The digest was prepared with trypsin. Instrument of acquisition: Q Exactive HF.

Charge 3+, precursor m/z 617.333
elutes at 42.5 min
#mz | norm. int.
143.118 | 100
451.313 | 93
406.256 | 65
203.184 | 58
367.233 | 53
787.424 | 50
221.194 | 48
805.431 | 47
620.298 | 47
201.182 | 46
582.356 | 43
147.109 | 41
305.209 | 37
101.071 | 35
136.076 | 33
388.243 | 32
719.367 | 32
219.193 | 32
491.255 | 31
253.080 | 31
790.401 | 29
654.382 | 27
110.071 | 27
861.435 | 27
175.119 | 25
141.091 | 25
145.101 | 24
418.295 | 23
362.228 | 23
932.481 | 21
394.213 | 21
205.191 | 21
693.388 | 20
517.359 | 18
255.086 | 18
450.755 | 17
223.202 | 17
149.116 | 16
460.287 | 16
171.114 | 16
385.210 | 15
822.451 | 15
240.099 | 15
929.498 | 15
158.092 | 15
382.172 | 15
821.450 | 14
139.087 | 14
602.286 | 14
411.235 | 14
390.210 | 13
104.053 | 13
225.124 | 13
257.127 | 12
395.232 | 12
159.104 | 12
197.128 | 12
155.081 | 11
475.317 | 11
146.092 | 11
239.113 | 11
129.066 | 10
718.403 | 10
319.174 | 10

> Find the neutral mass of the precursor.
From (m/z − 1.00728) × 3 we get 1848.977 Da.

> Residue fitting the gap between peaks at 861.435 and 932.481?
Difference 71.046, in line with alanine (A) (residue mass 71.037).

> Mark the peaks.
158.09  y1-NH3
175.12  y1
319.17  y3
390.21  y4
406.26  b1
475.32  a2
491.26  y5
602.29  y6-H2O
620.30  y6
718.40  b5
719.37  y7
787.42  b6-H2O
790.40  y8
805.43  b6
861.44  y9
932.48  y10

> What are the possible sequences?
[+304.2054]-TPGTGSLAAAVETASGR
Estimated probability: 99%

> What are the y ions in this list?
y1, y3, y4, y5, y6, y7, y8, y9 and y10.

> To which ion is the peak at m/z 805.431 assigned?
Ion b6 is the peak at m/z 805.431: the first 6 residues (TPGTGS), charge 1+.

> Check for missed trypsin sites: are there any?
There are none.

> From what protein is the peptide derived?
Pyridoxal phosphatase (A0A8C2SGQ0), residues 190 to 206; the same sequence is also encoded elsewhere (other genes: 1).